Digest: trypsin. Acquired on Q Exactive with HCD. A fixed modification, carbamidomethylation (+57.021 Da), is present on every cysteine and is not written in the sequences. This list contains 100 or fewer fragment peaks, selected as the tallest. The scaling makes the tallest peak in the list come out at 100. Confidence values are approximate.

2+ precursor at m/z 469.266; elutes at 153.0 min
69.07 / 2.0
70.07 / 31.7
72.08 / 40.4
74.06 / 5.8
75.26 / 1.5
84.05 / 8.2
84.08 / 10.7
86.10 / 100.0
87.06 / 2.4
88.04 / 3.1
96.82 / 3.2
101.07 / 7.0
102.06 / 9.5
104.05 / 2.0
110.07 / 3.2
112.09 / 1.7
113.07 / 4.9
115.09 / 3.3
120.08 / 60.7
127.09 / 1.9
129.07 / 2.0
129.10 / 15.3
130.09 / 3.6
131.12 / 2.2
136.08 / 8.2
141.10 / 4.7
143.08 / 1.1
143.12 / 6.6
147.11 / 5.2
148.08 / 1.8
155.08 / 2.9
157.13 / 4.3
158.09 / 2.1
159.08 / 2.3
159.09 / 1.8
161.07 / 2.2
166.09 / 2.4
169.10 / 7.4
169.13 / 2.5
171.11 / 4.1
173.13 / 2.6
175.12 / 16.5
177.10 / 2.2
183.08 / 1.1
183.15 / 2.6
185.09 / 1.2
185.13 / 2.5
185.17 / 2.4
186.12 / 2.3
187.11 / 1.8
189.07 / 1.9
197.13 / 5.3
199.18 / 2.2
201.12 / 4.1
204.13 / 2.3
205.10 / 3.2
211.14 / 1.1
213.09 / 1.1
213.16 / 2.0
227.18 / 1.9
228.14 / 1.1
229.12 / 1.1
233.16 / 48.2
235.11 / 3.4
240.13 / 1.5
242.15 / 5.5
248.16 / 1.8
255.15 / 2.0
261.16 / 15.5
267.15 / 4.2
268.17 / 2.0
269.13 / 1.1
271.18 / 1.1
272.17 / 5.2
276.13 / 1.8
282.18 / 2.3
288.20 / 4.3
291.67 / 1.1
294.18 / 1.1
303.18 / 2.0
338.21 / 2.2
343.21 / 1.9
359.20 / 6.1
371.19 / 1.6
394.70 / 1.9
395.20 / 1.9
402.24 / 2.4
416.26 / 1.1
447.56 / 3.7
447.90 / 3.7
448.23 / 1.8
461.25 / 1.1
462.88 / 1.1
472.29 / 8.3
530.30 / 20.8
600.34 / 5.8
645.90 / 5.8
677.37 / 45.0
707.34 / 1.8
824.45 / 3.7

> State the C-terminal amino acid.
Arginine, i.e. R.

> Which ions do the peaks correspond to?
ion	m/z
y_1	175.12
y_3	402.24
y_5	530.30
y_6	677.37
y_7	824.45
b_2	261.16
y_1-NH3	158.09
a_2	233.16
internal GA-CO	101.07
internal GA	129.07
internal AL-CO	157.13
internal FG-CO	177.10
internal AL	185.13
internal FG	205.10
internal LN	228.14
internal GAL	242.15
internal FGA	276.13
Imm-L/I	86.10
Imm-N	87.06
Imm-R-NH3	112.09
Imm-F	120.08

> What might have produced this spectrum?
LFFGALNR
Conf.: fairly high, 90%
Alternatives: -

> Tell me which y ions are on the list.
y1, y3, y5, y6 and y7.

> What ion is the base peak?
m/z 86.10 is identified as Imm-L/I, representing the immonium ion of leucine or isoleucine.

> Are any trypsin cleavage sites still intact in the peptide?
Zero.